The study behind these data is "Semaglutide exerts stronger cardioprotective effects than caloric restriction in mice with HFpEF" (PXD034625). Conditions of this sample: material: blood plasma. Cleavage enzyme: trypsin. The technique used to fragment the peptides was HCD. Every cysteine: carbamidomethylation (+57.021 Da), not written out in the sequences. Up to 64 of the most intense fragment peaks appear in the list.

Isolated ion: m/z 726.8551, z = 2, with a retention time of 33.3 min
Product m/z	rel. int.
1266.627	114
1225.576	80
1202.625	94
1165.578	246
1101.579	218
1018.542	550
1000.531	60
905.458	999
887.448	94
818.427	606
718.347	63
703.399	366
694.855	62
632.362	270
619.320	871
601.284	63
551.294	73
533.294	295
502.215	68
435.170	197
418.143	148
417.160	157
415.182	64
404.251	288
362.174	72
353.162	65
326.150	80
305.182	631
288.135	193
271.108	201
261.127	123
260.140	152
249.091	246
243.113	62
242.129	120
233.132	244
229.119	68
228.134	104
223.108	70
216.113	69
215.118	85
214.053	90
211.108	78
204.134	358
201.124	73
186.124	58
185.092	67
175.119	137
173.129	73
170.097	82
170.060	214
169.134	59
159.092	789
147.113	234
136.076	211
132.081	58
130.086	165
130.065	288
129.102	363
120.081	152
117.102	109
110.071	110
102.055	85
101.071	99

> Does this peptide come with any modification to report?
Yes. Present: oxidation on M3 and deamidation on N6.

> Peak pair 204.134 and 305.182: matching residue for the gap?
Gap of 101.048 observed, consistent with residue mass 101.048 for threonine (T).

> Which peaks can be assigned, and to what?
147.11 = y1+ +K, 204.13 = y2+ +G, 305.18 = y3+ +T, 404.25 = y4+ +V, 533.29 = y5+ +E, 632.36 = y6+ +V, 703.40 = y7+ +A, 818.43 = y8+ +N(+0.98), 905.46 = y9+ +S, 1018.54 = y10+ +L, 1165.58 = y11+ +M(+15.99), 1266.63 = y12+ +T, 288.14 = b2+ +WT, 435.17 = b3+ +M(+15.99), 129.10 = y1-H2O+, 130.09 = y1-NH3+, 186.12 = y2-H2O+, 887.45 = y9-H2O+, 1000.53 = y10-H2O+, 1101.58 = y11-CH4SO+, 1202.63 = y12-CH4SO+, 417.16 = b3-H2O+, 260.14 = a2+, 694.86 = precursor-CH4SO++, 718.35 = precursor-NH3++, 173.13 = internal LS-CO, 201.12 = internal LS, 211.11 = internal VE-H2O, 229.12 = internal VE, 233.13 = internal M(+15.99)L-CO, 249.09 = internal TM(+15.99), 261.13 = internal M(+15.99)L, 362.17 = internal TM(+15.99)L, 415.18 = internal N(+0.98)AVE, 102.06 = E immonium, 159.09 = W immonium

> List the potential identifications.
WTM(+15.99)LSN(+0.98)AVEVTGK
Confidence in the match: 0.99
Close rivals: none found

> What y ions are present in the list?
y1, y2, y3, y4, y5, y6, y7, y8, y9, y10, y11 and y12.

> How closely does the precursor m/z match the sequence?
Theoretical m/z = 726.8556, thus error = -0.7 ppm.

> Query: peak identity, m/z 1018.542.
That peak, m/z 1018.542, is y10+: the last 10 residues (LSNAVEVTGK), charge 1+.